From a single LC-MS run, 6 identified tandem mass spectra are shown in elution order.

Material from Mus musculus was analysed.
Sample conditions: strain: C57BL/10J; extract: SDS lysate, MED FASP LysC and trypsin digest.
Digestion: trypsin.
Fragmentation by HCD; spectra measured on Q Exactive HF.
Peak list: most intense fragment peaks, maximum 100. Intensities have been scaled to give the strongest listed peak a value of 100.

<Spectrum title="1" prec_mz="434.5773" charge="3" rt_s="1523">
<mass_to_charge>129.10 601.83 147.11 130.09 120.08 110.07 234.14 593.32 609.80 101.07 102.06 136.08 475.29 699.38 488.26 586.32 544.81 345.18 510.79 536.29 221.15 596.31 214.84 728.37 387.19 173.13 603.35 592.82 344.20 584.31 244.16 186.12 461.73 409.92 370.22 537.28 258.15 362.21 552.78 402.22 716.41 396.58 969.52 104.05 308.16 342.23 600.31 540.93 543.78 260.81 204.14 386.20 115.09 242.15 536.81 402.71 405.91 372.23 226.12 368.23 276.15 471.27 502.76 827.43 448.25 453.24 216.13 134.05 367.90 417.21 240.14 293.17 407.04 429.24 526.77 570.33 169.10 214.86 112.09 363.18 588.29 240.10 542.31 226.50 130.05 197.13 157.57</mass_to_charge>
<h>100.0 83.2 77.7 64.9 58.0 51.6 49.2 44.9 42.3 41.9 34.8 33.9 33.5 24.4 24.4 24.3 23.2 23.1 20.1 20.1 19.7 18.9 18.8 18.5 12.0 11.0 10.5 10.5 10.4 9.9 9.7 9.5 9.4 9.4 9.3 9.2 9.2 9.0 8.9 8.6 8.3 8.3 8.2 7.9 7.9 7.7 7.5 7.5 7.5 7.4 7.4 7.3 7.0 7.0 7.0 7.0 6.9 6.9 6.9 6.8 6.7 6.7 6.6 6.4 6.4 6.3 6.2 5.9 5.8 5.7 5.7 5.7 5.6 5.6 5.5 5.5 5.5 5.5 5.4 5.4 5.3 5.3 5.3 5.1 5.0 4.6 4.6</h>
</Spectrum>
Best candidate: VNRVTEQLQSK (confidence 0.99)
Chemical formula: C54H96N18O19
Calculated monoisotopic mass: 1300.7099 Da
Protein match: Dystonin (Dst, Q91ZU6)
Assigned peaks:
ion	m/z
imm. Q	101.07
imm. E	102.06
imm. R-NH3	112.09
y(1)-H2O	129.10
y(1)-NH3	130.09
y(1)	147.11
a(2)	186.12
y(2)-H2O	216.13
y(2)	234.14
y(5)-H2O++	293.17
a(3)	342.23
y(3)-H2O	344.20
y(3)-NH3	345.18
y(3)	362.21
b(3)	370.22
internal NRVT	471.27
y(4)	475.29
y(9)-NH3++	536.29
y(9)++	544.81
b(5)	570.33
y(5)-NH3	586.32
y(10)-H2O++	592.82
y(10)-NH3++	593.32
y(10)++	601.83
y(5)	603.35
b(6)	699.38
b(7)	827.43

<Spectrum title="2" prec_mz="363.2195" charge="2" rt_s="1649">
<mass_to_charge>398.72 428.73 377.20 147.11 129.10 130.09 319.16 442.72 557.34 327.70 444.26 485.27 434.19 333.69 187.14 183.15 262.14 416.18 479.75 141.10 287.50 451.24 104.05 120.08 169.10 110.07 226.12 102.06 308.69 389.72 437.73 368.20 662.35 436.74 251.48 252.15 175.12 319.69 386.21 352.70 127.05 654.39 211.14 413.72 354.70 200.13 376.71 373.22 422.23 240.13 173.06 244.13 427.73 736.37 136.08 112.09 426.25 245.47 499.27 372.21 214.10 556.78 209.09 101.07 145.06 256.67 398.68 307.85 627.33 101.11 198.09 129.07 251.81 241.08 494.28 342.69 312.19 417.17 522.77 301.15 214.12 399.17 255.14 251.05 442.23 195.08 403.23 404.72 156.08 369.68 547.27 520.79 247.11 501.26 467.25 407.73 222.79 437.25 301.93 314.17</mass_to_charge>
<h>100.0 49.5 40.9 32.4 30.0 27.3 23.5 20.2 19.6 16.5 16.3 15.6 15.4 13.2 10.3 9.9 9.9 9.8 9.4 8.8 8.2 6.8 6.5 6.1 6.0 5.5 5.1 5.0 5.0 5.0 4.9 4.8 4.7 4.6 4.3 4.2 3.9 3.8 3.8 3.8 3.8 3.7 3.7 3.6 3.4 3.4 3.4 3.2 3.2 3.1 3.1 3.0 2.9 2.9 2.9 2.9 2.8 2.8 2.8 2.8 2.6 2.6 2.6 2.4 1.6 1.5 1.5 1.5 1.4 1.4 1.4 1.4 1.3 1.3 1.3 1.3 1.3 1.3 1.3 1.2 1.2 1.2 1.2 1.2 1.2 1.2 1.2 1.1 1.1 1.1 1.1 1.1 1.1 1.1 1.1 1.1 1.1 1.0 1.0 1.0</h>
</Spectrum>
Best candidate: APLATPR (confidence 0.90)
Chemical formula: C32H56N10O9
Calculated monoisotopic mass: 724.4232 Da
Protein match: NAD-dependent protein deacetylase sirtuin-2 (Sirt2, Q8VDQ8)
Assigned peaks:
ion	m/z
imm. R-NH3	112.09
a(2)	141.10
b(2)	169.10
y(1)	175.12
y(4)-NH3++	214.12
y(2)-NH3	255.14
y(6)++	327.70
y(3)	373.22
y(4)-H2O	426.25
y(4)	444.26
y(5)	557.34
y(6)	654.39

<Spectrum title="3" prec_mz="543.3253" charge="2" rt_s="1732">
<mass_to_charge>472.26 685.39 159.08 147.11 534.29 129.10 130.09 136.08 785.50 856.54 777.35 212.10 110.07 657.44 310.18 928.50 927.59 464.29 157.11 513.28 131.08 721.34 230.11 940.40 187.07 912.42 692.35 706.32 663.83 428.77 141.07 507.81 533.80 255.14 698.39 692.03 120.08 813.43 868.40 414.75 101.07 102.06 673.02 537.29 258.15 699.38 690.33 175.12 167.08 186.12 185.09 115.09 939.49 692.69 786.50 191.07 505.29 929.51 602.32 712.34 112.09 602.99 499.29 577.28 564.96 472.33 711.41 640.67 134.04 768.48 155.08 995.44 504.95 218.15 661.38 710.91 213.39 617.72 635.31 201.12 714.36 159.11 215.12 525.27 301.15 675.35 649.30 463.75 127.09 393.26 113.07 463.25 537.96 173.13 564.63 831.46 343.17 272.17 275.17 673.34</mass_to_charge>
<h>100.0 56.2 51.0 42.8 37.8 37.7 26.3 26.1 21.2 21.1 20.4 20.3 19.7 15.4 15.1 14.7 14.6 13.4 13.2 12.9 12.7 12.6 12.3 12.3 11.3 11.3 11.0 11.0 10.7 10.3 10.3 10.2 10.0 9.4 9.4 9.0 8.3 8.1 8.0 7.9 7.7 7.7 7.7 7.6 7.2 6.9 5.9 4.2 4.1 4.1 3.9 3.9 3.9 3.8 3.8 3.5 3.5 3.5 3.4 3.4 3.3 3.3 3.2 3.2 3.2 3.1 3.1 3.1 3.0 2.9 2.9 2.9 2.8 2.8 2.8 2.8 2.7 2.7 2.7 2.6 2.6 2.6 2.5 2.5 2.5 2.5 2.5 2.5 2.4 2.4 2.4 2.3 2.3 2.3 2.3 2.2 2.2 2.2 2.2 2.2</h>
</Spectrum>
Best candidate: ASAAQLRIQK (confidence 0.99)
Chemical formula: C46H84N16O14
Calculated monoisotopic mass: 1084.6353 Da
Protein match: NEDD8-conjugating enzyme Ubc12 (Ube2m, P61082)
Assigned peaks:
ion	m/z
imm. Q	101.07
imm. R-NH3	112.09
y(1)-H2O	129.10
y(1)-NH3	130.09
a(2)	131.08
b(2)-H2O	141.07
y(1)	147.11
b(2)	159.08
b(3)-H2O	212.10
b(3)	230.11
y(2)-NH3	258.15
y(2)	275.17
b(4)	301.15
y(6)++	393.26
y(7)++	428.77
y(8)++	464.29
y(9)-NH3++	499.29
y(9)++	507.81
b(6)-NH3	525.27
y(5)	657.44
b(7)	698.39
y(6)-NH3	768.48
y(6)	785.50
y(7)	856.54
y(8)	927.59

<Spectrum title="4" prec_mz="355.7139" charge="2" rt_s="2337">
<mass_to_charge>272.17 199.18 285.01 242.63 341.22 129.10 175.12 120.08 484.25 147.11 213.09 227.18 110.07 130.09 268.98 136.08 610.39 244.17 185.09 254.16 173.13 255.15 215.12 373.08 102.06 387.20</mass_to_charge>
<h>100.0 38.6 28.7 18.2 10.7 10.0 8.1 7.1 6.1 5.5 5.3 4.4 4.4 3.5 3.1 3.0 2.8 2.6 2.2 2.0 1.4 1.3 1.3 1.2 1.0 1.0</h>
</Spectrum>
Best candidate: KSPGPPK (confidence 0.90)
Chemical formula: C32H55N9O9
Calculated monoisotopic mass: 709.4123 Da
Protein match: Phosphatase and actin regulator (Phactr2, B1AVP0)
Assigned peaks:
ion	m/z
y(1)-H2O	129.10
y(1)-NH3	130.09
y(1)	147.11
y(2)	244.17
y(3)	341.22

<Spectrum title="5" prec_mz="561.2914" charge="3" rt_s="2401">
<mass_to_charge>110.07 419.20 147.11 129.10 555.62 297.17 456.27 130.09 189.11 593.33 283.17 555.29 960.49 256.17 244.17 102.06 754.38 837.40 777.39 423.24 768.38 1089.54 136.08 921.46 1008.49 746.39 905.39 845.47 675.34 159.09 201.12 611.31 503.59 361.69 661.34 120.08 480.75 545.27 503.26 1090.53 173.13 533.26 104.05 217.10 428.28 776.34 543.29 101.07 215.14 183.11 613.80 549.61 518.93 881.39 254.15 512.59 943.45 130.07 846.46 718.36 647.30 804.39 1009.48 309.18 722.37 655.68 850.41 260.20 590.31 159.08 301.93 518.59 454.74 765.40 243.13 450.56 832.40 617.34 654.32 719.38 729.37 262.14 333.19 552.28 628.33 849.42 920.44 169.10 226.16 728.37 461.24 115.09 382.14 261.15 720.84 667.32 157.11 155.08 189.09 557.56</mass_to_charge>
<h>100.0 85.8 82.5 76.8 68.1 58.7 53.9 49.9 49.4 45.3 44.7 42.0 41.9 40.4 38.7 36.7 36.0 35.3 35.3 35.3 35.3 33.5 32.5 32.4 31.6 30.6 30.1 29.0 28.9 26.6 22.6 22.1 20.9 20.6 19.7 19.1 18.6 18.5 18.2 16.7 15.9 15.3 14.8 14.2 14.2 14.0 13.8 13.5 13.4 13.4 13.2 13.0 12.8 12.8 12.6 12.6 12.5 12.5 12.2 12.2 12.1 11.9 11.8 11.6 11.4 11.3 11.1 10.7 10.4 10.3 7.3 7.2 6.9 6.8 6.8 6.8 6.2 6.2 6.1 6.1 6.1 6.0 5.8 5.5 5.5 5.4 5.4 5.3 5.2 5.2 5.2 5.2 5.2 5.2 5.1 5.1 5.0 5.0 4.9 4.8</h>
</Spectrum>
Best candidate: RWIHEDVERQWK (confidence 0.99)
Chemical formula: C76H112N24O20
Calculated monoisotopic mass: 1680.8485 Da
Protein match: Calumenin (Calu, O35887)
Assigned peaks:
ion	m/z
imm. Q	101.07
imm. E	102.06
imm. H	110.07
y(1)-H2O	129.10
y(1)-NH3	130.09
y(1)	147.11
imm. W	159.09
b(4)++	297.17
y(4)++	309.18
y(2)	333.19
b(5)++	361.69
internal HED	382.14
b(6)++	419.20
y(6)++	423.24
a(3)	428.28
b(3)	456.27
y(7)++	480.75
b(8)++	533.26
y(8)++	545.27
p-H2O+++	555.29
p-NH3+++	555.62
b(4)	593.33
b(9)++	611.31
y(9)++	613.80
y(4)	617.34
y(10)-H2O++	661.34
b(10)++	675.34
b(5)	722.37
y(5)-NH3	729.37
y(5)	746.39
y(11)-H2O++	754.38
b(11)++	768.38
b(6)	837.40
y(6)	845.47
y(7)-NH3	943.45
y(7)	960.49
y(8)	1089.54

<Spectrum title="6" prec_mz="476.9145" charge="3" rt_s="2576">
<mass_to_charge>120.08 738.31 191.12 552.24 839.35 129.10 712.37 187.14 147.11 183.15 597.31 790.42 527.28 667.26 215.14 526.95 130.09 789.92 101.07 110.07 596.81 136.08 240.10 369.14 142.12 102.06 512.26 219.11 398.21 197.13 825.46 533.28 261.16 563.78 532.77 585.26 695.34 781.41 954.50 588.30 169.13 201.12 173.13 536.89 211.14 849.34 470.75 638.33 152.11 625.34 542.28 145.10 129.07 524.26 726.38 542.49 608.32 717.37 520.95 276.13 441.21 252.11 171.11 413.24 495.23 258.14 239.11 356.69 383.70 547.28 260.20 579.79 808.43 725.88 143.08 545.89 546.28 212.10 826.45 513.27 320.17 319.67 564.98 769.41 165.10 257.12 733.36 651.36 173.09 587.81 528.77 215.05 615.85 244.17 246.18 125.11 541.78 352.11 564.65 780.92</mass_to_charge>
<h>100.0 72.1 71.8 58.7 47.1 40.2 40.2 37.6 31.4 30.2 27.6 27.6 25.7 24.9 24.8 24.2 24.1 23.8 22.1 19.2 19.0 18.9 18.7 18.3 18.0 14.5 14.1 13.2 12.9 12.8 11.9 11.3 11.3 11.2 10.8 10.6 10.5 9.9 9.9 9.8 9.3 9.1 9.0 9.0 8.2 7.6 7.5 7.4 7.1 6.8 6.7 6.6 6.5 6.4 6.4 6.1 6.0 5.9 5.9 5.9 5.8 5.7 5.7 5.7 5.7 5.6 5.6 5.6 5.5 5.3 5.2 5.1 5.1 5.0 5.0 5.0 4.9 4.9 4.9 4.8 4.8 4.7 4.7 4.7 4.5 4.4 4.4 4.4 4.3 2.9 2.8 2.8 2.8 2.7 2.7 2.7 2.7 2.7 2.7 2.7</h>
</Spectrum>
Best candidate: AFQQEISLNHNK (confidence 0.99)
Chemical formula: C62H97N19O20
Calculated monoisotopic mass: 1427.7157 Da
Protein match: Nesprin-1 (Syne1, Q6ZWR6)
Assigned peaks:
ion	m/z
imm. Q	101.07
imm. E	102.06
imm. H	110.07
imm. F	120.08
y(1)-H2O	129.10
y(1)-NH3	130.09
y(1)	147.11
a(2)	191.12
b(2)	219.11
y(2)	261.16
y(6)++	356.69
y(3)	398.21
y(7)++	413.24
y(4)-NH3	495.23
y(4)	512.26
y(9)-H2O++	532.77
y(9)-NH3++	533.28
y(9)++	541.78
y(10)-H2O++	596.81
y(10)-NH3++	597.31
y(5)-NH3	608.32
y(5)	625.34
y(6)-NH3	695.34
y(6)	712.37
y(7)-NH3	808.43
y(7)	825.46
y(8)	954.50